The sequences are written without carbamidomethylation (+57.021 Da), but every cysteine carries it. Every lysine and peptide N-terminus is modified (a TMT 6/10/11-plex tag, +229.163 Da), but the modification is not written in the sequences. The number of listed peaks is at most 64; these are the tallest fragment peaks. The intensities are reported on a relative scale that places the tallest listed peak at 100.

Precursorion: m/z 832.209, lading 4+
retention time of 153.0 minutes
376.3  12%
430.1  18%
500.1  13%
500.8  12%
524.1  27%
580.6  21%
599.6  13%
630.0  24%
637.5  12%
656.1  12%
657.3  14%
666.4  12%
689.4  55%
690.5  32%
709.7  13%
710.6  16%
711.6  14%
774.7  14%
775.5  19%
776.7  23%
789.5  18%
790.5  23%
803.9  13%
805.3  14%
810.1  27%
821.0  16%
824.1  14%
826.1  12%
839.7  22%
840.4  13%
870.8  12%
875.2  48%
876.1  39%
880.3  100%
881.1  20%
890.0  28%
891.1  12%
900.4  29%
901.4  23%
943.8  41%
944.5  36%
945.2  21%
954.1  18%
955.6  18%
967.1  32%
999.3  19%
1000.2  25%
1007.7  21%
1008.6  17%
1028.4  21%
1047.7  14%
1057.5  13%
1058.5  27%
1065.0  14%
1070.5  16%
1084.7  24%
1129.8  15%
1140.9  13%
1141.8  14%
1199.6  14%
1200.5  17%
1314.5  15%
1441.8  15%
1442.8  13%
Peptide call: SLPEEDVAEIQHAEEFLIKPESK, 99%
Chemical formula: C141[13C]12H244N31[15N]3O47 | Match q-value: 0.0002 | From protein: H/ACA ribonucleoprotein complex subunit DKC1 (DKC1, O60832) | Residues: 21-43 | Species: Homo sapiens | Neutral mass: 3324.807 Da
Peak annotations: b19+++ or b14-H2O++ (880.3); y4 (689.4); y11++ (875.2); y12++ (943.8); y4 13C (690.5); b6 (900.4); y5++ (524.1); y16+++ (776.7); y10++ (839.7); y13++ (1007.7); y6++ (580.6); b15++ (954.1); b12++ (789.5); b2 (430.1); y8++ (710.6); b8 (1070.5); b9 (1199.6); b18++ (1140.9); y1 (376.3)

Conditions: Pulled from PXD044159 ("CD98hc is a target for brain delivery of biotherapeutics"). Organism of origin: Homo sapiens. Proteolysis: trypsin. Run on Orbitrap Fusion, fragmented with CID. Fragment tolerance: 0.5 m/z.